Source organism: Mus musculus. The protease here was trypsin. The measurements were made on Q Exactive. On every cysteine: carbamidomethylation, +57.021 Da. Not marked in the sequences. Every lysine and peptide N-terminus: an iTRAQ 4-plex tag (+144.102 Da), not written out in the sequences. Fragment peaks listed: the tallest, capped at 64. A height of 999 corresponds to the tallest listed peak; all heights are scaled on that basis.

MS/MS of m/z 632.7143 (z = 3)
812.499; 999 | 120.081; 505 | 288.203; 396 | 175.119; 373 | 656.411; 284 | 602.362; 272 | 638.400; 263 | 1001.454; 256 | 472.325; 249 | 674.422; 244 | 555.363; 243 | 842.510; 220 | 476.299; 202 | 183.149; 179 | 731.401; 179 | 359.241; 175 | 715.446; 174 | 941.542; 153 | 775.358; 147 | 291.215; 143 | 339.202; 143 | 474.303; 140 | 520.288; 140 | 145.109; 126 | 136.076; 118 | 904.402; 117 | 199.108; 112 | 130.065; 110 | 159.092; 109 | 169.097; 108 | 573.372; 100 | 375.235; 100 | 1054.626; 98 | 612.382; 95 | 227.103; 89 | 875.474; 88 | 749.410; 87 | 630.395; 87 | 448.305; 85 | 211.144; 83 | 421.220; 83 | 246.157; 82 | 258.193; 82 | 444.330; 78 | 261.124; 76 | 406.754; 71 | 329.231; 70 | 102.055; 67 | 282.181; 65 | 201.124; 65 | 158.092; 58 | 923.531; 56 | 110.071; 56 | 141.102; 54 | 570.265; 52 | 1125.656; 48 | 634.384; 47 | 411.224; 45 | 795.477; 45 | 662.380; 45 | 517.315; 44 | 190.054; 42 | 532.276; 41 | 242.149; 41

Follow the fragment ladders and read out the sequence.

The precursor's neutral mass is 1895.121 Da, given m/z 632.7143 and charge 3+.

The y series goes from the C-terminus, and its starting value is water plus a proton (19.018):
y1 175.119: +156.101 = R
y2 288.203: +113.084 = L/I
y3 375.235: +87.032 = S
y4 474.303: +99.068 = V
y5 602.362: +128.059 = Q
y6 715.446: +113.084 = L/I
y7 812.499: +97.053 = P
y8 941.542: +129.043 = E
y9 1054.626: +113.084 = L/I
y10 1125.656: +71.030 = A
Spacing between the final y ion and MH+: 770.47 = residues left unassigned

Take a proton (1.007) as the start and read the b series from the N-terminus:
b1 246.157: +245.150 = T with the terminal +144.10
b2 359.241: +113.084 = L/I
b3 472.325: +113.084 = L/I
b4 573.372: +101.047 = T
b5 674.422: +101.050 = T
b7 842.510: +168.088 = a gap (could be A + P, in either order)

The complement of y 1125.656 lies 97.06 from b 674.422: P

Answer: the peptide is TLLTTPALEPLQVSLR, with calculated mass 1895.121 Da. Caveat: nothing in these steps tells L from I.

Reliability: 0.99
Fragment assignments: 102.06 = imm(E), 141.10 = int. PA-CO, 145.11 = whole tag, 158.09 = y1-NH3, 169.10 = int. PA, 175.12 = y1, 183.15 = int. PL-CO, 199.11 = int. TP, 201.12 = int. SL, 211.14 = int. PL, 227.10 = int. EP, 242.15 = int. LQ, 246.16 = b1, 282.18 = int. PAL, 288.20 = y2, 339.20 = int. PLQ, 359.24 = b2, 375.24 = y3, 406.75 = y7++, 411.22 = int. PALE, 444.33 = a3, 472.33 = b3, 474.30 = y4, 555.36 = b4-H2O, 573.37 = b4, 602.36 = y5, 656.41 = b5-H2O, 662.38 = y12++, 674.42 = b5, 715.45 = y6, 795.48 = y7-NH3, 812.50 = y7, 842.51 = b7, 923.53 = y8-H2O, 941.54 = y8, 1054.63 = y9, 1125.66 = y10